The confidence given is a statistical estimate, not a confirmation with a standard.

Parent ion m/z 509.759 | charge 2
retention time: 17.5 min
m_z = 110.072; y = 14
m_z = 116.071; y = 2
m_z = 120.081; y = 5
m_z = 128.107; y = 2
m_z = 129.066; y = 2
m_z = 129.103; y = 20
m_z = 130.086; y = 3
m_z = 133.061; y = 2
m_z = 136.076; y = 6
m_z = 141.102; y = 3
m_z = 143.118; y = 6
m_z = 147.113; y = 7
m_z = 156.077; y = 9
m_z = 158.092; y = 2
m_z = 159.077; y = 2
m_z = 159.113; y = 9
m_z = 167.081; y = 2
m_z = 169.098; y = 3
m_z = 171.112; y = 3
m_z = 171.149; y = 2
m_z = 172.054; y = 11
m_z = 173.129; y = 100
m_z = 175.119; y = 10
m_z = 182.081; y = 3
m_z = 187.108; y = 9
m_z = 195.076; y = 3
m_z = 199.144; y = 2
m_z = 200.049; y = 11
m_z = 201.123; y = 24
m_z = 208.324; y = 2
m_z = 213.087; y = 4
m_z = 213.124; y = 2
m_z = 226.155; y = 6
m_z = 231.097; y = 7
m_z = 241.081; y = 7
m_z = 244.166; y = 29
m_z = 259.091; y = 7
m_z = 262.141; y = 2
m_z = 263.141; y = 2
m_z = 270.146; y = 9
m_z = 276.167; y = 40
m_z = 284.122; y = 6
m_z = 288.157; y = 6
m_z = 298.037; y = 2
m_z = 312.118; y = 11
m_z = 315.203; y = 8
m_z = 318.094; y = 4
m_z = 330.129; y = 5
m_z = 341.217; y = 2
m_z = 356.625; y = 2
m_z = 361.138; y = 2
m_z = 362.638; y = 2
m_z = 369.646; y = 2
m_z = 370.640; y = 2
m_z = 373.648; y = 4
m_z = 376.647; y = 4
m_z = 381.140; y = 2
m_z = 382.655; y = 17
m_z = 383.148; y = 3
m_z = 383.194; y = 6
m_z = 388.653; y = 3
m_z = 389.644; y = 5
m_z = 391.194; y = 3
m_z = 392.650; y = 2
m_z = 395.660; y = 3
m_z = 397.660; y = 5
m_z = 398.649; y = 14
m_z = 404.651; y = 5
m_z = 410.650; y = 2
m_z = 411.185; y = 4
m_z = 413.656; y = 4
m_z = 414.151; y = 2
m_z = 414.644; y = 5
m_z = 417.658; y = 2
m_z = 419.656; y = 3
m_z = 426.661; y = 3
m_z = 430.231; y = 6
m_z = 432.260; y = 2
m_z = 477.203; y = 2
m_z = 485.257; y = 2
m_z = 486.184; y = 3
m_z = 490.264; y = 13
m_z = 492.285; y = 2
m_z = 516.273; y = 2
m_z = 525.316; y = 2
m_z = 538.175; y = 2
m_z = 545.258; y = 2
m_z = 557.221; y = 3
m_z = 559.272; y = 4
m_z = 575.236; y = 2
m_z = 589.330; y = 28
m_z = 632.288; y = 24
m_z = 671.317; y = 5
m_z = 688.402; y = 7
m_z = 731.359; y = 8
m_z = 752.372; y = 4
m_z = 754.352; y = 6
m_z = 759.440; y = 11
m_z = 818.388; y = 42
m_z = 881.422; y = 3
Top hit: SLSVSDDAPK
Match confidence: confident, 99%
PTMs: none
Backbone bonds with an ion: 8 of 9
Species: Verticillium dahliae
Residues the ladder does not order: S1-L2
Assigned peaks: 147.113 -> y1; 244.166 -> y2; 315.203 -> y3; 430.231 -> y4; 545.258 -> y5; 632.288 -> y6; 731.359 -> y7; 818.388 -> y8; 201.123 -> b2; 288.157 -> b3; 129.103 -> y1-18; 130.086 -> y1-17; 226.155 -> y2-18; 270.146 -> b3-18; 173.129 -> a2; 284.122 -> int. DAP; 318.094 -> int. SDD

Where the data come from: Digestion of the proteins employed trypsin. These are HCD spectra acquired on Q Exactive.